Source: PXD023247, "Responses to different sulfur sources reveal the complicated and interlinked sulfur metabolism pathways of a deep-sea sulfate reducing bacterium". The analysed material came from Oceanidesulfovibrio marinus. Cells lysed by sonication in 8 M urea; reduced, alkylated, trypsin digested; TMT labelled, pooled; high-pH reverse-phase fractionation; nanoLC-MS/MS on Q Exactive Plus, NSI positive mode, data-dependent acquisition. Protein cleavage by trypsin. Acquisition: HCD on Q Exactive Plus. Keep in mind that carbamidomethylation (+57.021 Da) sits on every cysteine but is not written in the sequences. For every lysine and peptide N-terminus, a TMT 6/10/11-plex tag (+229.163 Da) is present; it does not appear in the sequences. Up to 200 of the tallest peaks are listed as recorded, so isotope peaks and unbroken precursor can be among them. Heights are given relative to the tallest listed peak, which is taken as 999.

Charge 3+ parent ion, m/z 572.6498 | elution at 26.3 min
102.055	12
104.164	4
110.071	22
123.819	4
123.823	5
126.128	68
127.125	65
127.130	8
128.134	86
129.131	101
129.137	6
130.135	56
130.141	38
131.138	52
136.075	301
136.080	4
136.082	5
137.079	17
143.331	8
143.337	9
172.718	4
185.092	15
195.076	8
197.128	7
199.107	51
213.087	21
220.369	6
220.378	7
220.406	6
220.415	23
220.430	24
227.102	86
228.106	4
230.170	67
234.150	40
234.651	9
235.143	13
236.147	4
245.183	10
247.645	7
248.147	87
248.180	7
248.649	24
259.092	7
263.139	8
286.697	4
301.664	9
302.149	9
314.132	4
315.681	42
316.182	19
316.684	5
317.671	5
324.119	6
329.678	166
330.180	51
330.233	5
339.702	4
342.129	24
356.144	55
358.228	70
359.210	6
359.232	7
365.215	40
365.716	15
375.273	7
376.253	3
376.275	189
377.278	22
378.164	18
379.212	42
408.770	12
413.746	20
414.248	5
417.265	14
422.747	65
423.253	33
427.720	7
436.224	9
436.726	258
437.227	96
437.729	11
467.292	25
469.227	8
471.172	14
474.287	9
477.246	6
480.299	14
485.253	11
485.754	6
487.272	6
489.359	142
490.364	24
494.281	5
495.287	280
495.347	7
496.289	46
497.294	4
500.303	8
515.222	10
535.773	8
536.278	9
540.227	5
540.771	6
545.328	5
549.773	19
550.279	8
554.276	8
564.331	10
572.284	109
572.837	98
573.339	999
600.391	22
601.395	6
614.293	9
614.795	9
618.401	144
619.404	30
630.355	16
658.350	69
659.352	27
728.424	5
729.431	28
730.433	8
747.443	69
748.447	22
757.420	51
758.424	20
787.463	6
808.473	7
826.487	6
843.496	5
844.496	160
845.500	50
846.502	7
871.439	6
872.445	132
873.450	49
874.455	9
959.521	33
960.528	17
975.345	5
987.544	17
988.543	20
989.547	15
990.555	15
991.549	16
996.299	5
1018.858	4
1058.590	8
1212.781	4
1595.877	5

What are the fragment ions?
y1 +K = 376.275, y2 +L = 489.359, y2++ = 245.183, y3 +E = 618.401, y4 +E = 747.443, y5 +P = 844.496, y5++ = 422.747, y6 +D = 959.521, y7 +V = 1058.590, b1 +Q = 358.228, b2 +H = 495.287, b2++ = 248.147, b3 +Y = 658.350, b3++ = 329.678, b4 +V = 757.420, b4++ = 379.212, b5 +D = 872.445, b5++ = 436.726, b6++ +P = 485.253, b7++ +E = 549.773, b8++ +E = 614.293, y3-H2O = 600.391, y4-H2O = 729.431, y5-H2O = 826.487, y5-H2O++ = 413.746, b5-H2O++ = 427.720, b7-H2O++ = 540.771, a1 = 330.233, a2 = 467.292, a3 = 630.355, internal-DP-CO = 185.092, internal-PE-CO = 199.107, internal-DP = 213.087, internal-PE = 227.102, internal-YV-CO = 235.143, internal-EE = 259.092, internal-YV = 263.139, internal-DPE-H2O = 324.119, internal-DPE = 342.129, internal-PEE = 356.144, internal-YVD = 378.164, internal-PEEL = 469.227, internal-DPEE = 471.172, internal-HYVD = 515.222, immonium E = 102.055, immonium H = 110.071, immonium Y = 136.075, intact tag = 230.170, reporter = 126.128, reporter = 127.125, reporter = 127.130, reporter = 128.134, reporter = 129.131, reporter = 129.137, reporter = 130.135, reporter = 130.141, reporter = 131.138, immonium Y isotope = 137.079, internal-PE isotope = 228.106, internal-YV-CO isotope = 236.147, b2++ isotope = 248.649, b3++ isotope = 330.180, b1 isotope = 359.232, y1 isotope = 377.278, y5-H2O++ isotope = 414.248, y5++ isotope = 423.253, b5++ isotope = 437.227, b5++ 2nd isotope = 437.729, b6++ isotope = 485.754, y2 isotope = 490.364, b2 isotope = 496.289, b2 2nd isotope = 497.294, b7++ isotope = 550.279, y3-H2O isotope = 601.395, b8++ isotope = 614.795, y3 isotope = 619.404, b3 isotope = 659.352, y4-H2O isotope = 730.433, y4 isotope = 748.447, b4 isotope = 758.424, y5 isotope = 845.500, y5 2nd isotope = 846.502, b5 isotope = 873.450, b5 2nd isotope = 874.455, y6 isotope = 960.528

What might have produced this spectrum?
1. QHYVDPEELK	99%

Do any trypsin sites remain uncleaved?
No, none.